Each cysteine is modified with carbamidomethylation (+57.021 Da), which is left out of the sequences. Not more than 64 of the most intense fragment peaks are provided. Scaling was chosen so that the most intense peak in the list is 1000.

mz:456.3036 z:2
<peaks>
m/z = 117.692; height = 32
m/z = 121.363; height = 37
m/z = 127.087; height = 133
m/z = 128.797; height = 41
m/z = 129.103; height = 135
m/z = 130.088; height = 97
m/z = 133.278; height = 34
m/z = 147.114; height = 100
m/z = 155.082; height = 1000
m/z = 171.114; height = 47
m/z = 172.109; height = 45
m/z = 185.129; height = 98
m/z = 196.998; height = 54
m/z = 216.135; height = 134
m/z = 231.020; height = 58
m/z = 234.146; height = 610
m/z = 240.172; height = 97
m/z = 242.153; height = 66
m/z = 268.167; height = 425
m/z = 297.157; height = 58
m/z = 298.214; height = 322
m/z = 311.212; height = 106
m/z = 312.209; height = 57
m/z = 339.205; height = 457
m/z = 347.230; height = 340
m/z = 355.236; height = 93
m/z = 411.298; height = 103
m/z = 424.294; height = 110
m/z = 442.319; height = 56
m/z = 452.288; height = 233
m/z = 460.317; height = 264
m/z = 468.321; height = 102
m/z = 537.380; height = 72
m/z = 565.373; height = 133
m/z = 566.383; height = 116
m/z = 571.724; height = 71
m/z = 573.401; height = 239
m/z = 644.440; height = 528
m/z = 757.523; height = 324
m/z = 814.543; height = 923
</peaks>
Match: PGLAILLSK (0.99)
Formula: C43H78N10O11
Calculated monoisotopic mass: 910.5852 Da
Intensity explained: 90%
Protein's organism: Homo sapiens
Order not fixed by the main ion series: none
Peak labels:
<peaks>
m/z = 117.692; height = 32; ion = ?
m/z = 121.363; height = 37; ion = ?
m/z = 127.087; height = 133; ion = a2+
m/z = 128.797; height = 41; ion = ?
m/z = 129.103; height = 135; ion = y1-H2O+
m/z = 130.088; height = 97; ion = y1-NH3+
m/z = 133.278; height = 34; ion = ?
m/z = 147.114; height = 100; ion = y1+
m/z = 155.082; height = 1000; ion = b2+
m/z = 171.114; height = 47; ion = int GL
m/z = 172.109; height = 45; ion = ?
m/z = 185.129; height = 98; ion = int LA
m/z = 196.998; height = 54; ion = ?
m/z = 216.135; height = 134; ion = y2-H2O+
m/z = 231.020; height = 58; ion = ?
m/z = 234.146; height = 610; ion = y2+
m/z = 240.172; height = 97; ion = a3+
m/z = 242.153; height = 66; ion = int GLA
m/z = 268.167; height = 425; ion = b3+
m/z = 297.157; height = 58; ion = ?
m/z = 298.214; height = 322; ion = int LAI
m/z = 311.212; height = 106; ion = a4+
m/z = 312.209; height = 57; ion = ?
m/z = 339.205; height = 457; ion = b4+
m/z = 347.230; height = 340; ion = y3+
m/z = 355.236; height = 93; ion = int GLAI
m/z = 411.298; height = 103; ion = int LAIL
m/z = 424.294; height = 110; ion = a5+
m/z = 442.319; height = 56; ion = ?
m/z = 452.288; height = 233; ion = b5+
m/z = 460.317; height = 264; ion = y4+
m/z = 468.321; height = 102; ion = ?
m/z = 537.380; height = 72; ion = a6+
m/z = 565.373; height = 133; ion = b6+
m/z = 566.383; height = 116; ion = ?
m/z = 571.724; height = 71; ion = ?
m/z = 573.401; height = 239; ion = y5+
m/z = 644.440; height = 528; ion = y6+
m/z = 757.523; height = 324; ion = y7+
m/z = 814.543; height = 923; ion = y8+
</peaks>

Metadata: Species of origin: Homo sapiens. The data were collected using HCD fragmentation.